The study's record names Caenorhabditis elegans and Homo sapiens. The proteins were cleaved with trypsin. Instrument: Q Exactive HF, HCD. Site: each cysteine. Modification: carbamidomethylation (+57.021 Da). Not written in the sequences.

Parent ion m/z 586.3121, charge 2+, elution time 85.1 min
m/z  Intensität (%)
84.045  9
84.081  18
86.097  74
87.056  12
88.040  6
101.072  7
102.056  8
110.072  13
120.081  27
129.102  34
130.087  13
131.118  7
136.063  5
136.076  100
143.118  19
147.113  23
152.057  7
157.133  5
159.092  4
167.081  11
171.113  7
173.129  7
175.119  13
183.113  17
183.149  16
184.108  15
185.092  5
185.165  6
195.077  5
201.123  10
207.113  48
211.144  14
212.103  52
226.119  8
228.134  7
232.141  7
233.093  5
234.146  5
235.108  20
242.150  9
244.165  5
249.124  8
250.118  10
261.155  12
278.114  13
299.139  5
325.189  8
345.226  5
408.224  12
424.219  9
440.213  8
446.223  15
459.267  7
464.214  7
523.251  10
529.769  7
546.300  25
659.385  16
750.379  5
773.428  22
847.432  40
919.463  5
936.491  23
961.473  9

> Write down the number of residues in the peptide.
The peptide is 10 residues long.

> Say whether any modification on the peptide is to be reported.
None to report.

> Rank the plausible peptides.
IPNPNIDFNK
Conf.: high, 99%

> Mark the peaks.
86.10 = imm. L/I | 847.43 = y7 | 129.10 = y1-H2O | 120.08 = imm. F | 147.11 = y1 | 84.08 = imm. K-NH3 | 183.15 = a2 | 211.14 = b2 | 130.09 = y1-NH3 | 261.16 = y2 | 87.06 = imm. N | 408.22 = y3 | 523.25 = y4 | 424.22 = y7 2+ | 961.47 = y8 | 325.19 = b3 | 440.21 = internal PNID | 529.77 = y9 2+ | 88.04 = imm. D | 750.38 = y6

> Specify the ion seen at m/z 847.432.
What appears at m/z 847.432 is y7, namely the last 7 residues (PNIDFNK), charge 1+.

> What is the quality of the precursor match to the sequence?
Error in ppm: +5.4 (calculated m/z 586.3089).